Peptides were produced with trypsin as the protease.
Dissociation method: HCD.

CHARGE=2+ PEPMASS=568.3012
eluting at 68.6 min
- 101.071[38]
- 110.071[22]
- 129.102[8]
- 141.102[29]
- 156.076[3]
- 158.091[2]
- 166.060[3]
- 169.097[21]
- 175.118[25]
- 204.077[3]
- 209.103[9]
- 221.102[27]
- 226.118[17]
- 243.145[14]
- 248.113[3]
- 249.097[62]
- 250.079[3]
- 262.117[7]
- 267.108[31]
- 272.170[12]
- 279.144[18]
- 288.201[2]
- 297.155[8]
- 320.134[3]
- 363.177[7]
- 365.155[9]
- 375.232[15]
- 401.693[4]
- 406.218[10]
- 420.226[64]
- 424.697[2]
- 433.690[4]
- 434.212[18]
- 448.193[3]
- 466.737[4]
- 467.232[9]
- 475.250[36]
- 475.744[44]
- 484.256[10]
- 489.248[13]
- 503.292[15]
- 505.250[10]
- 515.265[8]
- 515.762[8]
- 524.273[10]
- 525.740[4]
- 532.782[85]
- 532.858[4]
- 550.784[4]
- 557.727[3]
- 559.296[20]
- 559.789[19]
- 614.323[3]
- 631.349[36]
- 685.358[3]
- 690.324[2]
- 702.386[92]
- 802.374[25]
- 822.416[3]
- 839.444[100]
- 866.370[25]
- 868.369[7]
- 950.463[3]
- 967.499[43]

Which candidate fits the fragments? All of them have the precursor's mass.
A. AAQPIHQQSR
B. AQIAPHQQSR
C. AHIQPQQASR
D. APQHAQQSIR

APQHAQQSIR, listed as D. Match counts for b and y ions: 2 for A, 2 for B, 3 for C and 16 for D.

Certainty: very strong
Annotated peaks:
- 175.12: y1
- 288.20: y2
- 375.23: y3
- 503.29: y4
- 631.35: y5
- 702.39: y6
- 839.44: y7
- 420.23: y7^2
- 967.50: y8
- 484.26: y8^2
- 532.78: y9^2
- 169.10: b2
- 297.16: b3
- 434.21: b4
- 505.25: b5
- 424.70: b8^2
- 158.09: y1-NH3
- 614.32: y5-NH3
- 685.36: y6-NH3
- 822.42: y7-NH3
- 475.25: y8-H2O^2
- 475.74: y8-NH3^2
- 524.27: y9-NH3^2
- 279.14: b3-H2O
- 141.10: a2
- 406.22: a4
- 559.30: prec-H2O^2
- 559.79: prec-NH3^2
- 209.10: int(HA)
- 226.12: int(PQ)
- 363.18: int(PQH)
- 690.32: int(PQHAQQ)
- 101.07: immonium Q
- 110.07: immonium H